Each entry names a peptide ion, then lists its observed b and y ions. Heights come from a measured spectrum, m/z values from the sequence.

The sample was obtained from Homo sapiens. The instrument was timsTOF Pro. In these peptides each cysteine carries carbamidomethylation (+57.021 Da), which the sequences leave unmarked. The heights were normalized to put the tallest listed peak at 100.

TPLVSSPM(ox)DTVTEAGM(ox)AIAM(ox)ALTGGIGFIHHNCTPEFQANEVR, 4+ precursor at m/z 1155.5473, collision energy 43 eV
411.260	79	b4
585.324	47	b6
944.439	41	b9
1028.476	100	y17^2
1045.487	46	b10
1144.555	55	b11
1374.646	24	b13

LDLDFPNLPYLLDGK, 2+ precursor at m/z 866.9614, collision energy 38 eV
319.161	55	y3
342.202	61	b3
432.245	64	y4
457.229	75	b4
545.329	41	y5
604.298	91	b5
701.350	45	b6
708.393	17	y6
805.445	65	y7
815.393	66	b7
918.529	23	y8
928.477	28	b8
1025.530	32	b9
1032.572	25	y9
1129.625	100	y10
1276.694	27	y11
1391.721	26	y12

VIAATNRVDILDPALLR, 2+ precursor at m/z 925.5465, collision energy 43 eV
569.377	100	y5
684.404	22	y6
910.572	15	y8
940.521	4	b9
1281.716	26	b12

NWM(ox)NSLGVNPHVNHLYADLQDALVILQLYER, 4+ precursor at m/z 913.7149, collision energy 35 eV
301.130	68	b2
304.162	87	y2
467.225	89	y3
580.309	90	y4
649.240	67	b5
708.367	80	y5
821.452	68	y6
865.415	100	b15^2
934.536	65	y7
1033.604	65	y8
1039.979	43	b18^2
1253.582	65	b22^2

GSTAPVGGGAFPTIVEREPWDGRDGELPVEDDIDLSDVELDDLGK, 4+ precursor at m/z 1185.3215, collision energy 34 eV
317.146	82	b4
513.267	100	b6
627.310	84	b8
789.399	7	y7
888.467	40	y8
1003.494	58	y9

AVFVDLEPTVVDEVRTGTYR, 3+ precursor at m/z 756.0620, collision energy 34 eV
318.181	39	b3
417.250	31	b4
426.738	34	y7^2
439.230	6	y3
532.277	24	b5
548.773	27	y9^2
645.361	26	b6
746.891	55	y13^2
774.403	11	b7
811.413	36	y14^2
835.443	6	b15^2
867.955	28	y15^2
925.468	100	y16^2
975.002	22	y17^2
981.511	12	y8
1046.533	12	b19^2
1048.537	29	y18^2
1098.071	15	y19^2

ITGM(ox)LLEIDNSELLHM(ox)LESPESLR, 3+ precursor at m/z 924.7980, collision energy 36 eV
419.196	51	b4
504.278	51	y4
532.280	56	b5
645.364	67	b6
688.362	43	y6
720.879	66	y12^2
774.407	29	b7
817.405	79	y7
848.435	73	b15^2
887.491	57	b8
921.952	58	b16^2
930.489	57	y8
943.452	59	y16^2
1002.518	49	b9
1064.515	100	y18^2
1121.057	17	y19^2
1177.599	62	y20^2
1199.579	68	b21^2
1214.583	49	y10

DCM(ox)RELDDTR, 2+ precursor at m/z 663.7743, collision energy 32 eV
276.167	100	y2
391.194	72	y3
506.221	22	y4
619.305	48	y5
708.244	9	b5
748.347	28	y6
821.328	20	b6
936.355	22	b7
1051.382	26	b8
1051.484	37	y8

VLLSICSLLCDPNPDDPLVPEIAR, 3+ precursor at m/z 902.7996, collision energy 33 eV
447.774	100	y8^2
585.336	60	y5
611.327	88	y11^2
684.404	36	y6
773.423	62	b7
894.541	39	y8
910.946	87	y16^2
967.488	35	y17^2
999.591	61	b9
1221.647	77	y11

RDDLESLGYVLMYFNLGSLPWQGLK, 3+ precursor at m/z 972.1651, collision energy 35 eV
317.218	69	y3
445.277	86	y4
525.249	66	b9^2
549.819	100	y10^2
574.783	100	b10^2
631.325	69	b11^2
696.845	77	b12^2
728.409	94	y6
778.377	61	b13^2
829.405	47	b7
841.493	53	y7
886.427	94	b8
908.932	44	b15^2
928.525	48	y8
965.474	80	b16^2
985.547	52	y9
993.985	91	b17^2
1037.501	7	b18^2
1049.490	52	b9
1094.043	61	b19^2
1098.631	53	y10
1148.558	70	b10
1212.674	78	y11
1261.642	39	b11
1359.742	38	y12
1392.683	54	b12
1555.746	33	b13

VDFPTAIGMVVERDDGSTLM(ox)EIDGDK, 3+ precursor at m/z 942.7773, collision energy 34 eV
319.161	77	y3
362.171	93	b3
459.224	54	b4
560.271	83	b5
562.761	45	y10^2
631.309	40	b6
744.393	35	b7
823.350	39	y7
823.398	69	b15^2
895.425	58	b17^2
898.404	93	y16^2
936.434	64	y8
945.949	26	b18^2
947.939	78	y17^2
1013.459	62	y18^2
1041.970	48	y19^2
1098.512	100	y20^2
1233.080	53	y23^2
1645.789	42	b15